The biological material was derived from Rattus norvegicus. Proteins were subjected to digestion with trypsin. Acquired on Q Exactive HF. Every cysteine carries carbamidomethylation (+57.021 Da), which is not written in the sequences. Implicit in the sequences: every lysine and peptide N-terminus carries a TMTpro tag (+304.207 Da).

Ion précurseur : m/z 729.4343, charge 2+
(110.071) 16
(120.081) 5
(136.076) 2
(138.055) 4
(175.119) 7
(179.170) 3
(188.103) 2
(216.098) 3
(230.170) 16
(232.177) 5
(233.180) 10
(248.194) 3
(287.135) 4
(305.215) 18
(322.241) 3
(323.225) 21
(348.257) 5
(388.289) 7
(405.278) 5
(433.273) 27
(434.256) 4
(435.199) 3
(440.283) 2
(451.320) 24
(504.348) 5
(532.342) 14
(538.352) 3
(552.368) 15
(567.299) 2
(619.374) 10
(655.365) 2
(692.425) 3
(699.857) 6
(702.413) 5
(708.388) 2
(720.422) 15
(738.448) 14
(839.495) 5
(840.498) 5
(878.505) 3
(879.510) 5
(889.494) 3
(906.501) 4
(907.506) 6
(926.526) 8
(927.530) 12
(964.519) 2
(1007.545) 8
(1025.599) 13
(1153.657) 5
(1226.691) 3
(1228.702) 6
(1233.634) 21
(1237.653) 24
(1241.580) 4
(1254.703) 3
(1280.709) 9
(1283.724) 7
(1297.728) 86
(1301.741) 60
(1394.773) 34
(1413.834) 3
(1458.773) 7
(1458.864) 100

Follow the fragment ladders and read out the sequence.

The neutral mass is 1456.854 Da for the 2+ precursor at m/z 729.4343.

From the C-terminus, the y series, with water plus one proton (19.018) as its origin:
y1 451.320: +432.302 = K(+304.21)
y2 552.368: +101.048 = T
y3 738.448: +186.080 = W
y4 839.495: +101.047 = T
y5 926.526: +87.031 = S
y6 1025.599: +99.073 = V
Going from the last y ion to the whole peptide (MH+): 432.26 = Q with the terminal +304.21

b ions read from the N-terminal end; the starting point is a proton (1.007):
b1 433.273: +432.266 = Q with the terminal +304.21
b2 532.342: +99.069 = V
b3 619.374: +87.032 = S
b4 720.422: +101.048 = T
b5 906.501: +186.079 = W
b6 1007.545: +101.044 = T
From: last b ion; to: whole peptide (MH+ - H2O); difference: 432.31 = K(+304.21)

Answer: the peptide is QVSTWTK, with calculated mass 1456.854 Da.

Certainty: 99%
Identified fragments: b1 = 433.273 | y1 = 451.320 | whole tag = 305.215 | b4 = 720.422 | y2 = 552.368 | y3 = 738.448 | b2 = 532.342 | y6 = 1025.599 | b3 = 619.374 | b6 = 1007.545 | y5 = 926.526 | y4+i = 840.498 | y4 = 839.495 | b4-H2O = 702.413 | a1 = 405.278 | a2 = 504.348 | b5 = 906.501 | a5 = 878.505 | a4 = 692.425